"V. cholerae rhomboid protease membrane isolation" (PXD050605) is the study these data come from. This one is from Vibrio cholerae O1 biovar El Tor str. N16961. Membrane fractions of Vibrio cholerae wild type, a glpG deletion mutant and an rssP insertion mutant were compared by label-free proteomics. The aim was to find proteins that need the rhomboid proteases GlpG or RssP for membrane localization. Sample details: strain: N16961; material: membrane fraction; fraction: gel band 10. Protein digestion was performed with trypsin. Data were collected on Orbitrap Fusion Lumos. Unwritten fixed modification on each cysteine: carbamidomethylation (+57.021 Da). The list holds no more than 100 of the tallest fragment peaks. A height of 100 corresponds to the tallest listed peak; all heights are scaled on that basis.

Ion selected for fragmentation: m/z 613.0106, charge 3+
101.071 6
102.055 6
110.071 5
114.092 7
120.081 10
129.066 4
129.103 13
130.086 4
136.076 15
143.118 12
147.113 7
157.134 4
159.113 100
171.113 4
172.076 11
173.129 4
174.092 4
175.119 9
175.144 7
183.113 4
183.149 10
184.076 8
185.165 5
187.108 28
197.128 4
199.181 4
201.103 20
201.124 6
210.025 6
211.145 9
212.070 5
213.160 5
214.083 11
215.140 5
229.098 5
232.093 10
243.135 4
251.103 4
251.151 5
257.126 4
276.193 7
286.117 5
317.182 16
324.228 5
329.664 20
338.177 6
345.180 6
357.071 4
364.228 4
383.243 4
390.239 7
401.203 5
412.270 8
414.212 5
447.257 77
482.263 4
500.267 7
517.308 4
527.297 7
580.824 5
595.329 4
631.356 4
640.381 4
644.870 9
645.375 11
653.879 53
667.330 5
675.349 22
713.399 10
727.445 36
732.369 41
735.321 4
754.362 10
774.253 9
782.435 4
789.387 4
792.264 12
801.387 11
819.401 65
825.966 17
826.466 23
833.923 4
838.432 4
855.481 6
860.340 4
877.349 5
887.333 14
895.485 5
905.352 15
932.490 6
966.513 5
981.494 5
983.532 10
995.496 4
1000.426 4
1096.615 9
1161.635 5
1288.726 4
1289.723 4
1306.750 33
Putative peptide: SVSSGIPLLQQLSDHKK
Probability: 50%
Could also be: SVSSGIPLLQQISDHKK 50%
Neutral mass: 1836.010 Da
Fragment ions (top candidate): 101.07 Q immonium, 110.07 H immonium, 129.10 y1-H2O, 130.09 y1-NH3, 147.11 y1, 159.11 a2, 187.11 b2, 214.08 int(SSG-H2O), 232.09 int(SSG), 324.23 int(IPL), 345.18 int(SSGI), 412.27 y3, 527.30 y4, 644.87 y11-H2O 2+, 645.38 y11-NH3 2+, 653.88 y11 2+, 782.44 y14 2+, 825.97 y15 2+, 826.47 y15 2+ iso1, 838.43 y7-NH3, 855.48 y7, 966.51 y8-NH3, 983.53 y8, 1096.62 y9, 1288.73 y11-H2O, 1289.72 y11-NH3, 1306.75 y11